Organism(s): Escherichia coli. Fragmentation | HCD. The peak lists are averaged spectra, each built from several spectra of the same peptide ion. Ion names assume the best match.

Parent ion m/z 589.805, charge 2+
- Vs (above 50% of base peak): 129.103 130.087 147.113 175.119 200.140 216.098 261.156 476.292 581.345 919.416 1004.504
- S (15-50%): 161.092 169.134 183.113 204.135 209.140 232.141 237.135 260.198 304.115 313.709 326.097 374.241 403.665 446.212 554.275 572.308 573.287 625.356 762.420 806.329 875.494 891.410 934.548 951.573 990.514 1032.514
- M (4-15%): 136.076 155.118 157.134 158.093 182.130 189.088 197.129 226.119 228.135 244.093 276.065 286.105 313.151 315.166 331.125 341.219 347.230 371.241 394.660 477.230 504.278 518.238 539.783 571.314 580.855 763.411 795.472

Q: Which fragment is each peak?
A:
y1	147.11
y1-18	129.10
y1-17	130.09
b8	919.42
a9	1004.50
a8	891.41
y6	762.42
b7	806.33
b9	1032.51
y2	260.20
y8	990.51
b7^2+	403.67
y5	625.36
b3	304.12
a2	161.09
y7	875.49
b3-18	286.11
b7-18^2+	394.66
y6 isotope	763.41
b2	189.09

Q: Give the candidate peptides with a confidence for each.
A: TSDIHETIIK with a sodium ion in place of a proton (+21.982 Da); the site is not settled
Confidence: confident, 99%

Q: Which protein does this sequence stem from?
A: Ribonucleoside-diphosphate reductase 1 subunit alpha (nrdA, P00452), residues 55 to 64.

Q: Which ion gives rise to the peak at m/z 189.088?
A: Ion b2 is the peak at m/z 189.088: the first 2 residues (TS), charge 1+.

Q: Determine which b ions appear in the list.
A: b2, b3, b7, b8 and b9.